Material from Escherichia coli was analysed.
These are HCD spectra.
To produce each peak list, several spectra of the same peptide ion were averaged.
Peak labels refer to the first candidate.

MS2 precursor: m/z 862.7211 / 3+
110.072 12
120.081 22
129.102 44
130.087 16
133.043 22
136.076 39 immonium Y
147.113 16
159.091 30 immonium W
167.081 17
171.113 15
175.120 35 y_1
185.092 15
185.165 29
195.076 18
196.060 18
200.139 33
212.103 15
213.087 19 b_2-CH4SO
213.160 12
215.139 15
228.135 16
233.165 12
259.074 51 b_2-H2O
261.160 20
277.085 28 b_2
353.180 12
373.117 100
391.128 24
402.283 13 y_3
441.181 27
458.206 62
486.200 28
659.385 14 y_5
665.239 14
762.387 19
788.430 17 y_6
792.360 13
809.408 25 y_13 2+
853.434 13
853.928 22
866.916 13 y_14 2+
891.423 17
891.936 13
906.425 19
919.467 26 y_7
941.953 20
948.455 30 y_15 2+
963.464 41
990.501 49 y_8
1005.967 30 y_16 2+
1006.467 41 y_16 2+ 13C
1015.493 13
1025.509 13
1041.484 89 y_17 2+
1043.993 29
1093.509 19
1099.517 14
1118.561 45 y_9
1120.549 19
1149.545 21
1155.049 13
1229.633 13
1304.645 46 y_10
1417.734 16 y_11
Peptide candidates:
1. EM(ox)N(deam)IADYDAELWQAMEQEKVR (secure)
Explained intensity: 41%
Cleavages seen: 15 of 20
Protein match: Serine hydroxymethyltransferase (glyA, P0A825)
Protein positions: 5-25
Taxon: Escherichia coli
Residues the ladder does not order: E1-M2, N3-I4, A9-E10, Q17-E18, K19-V20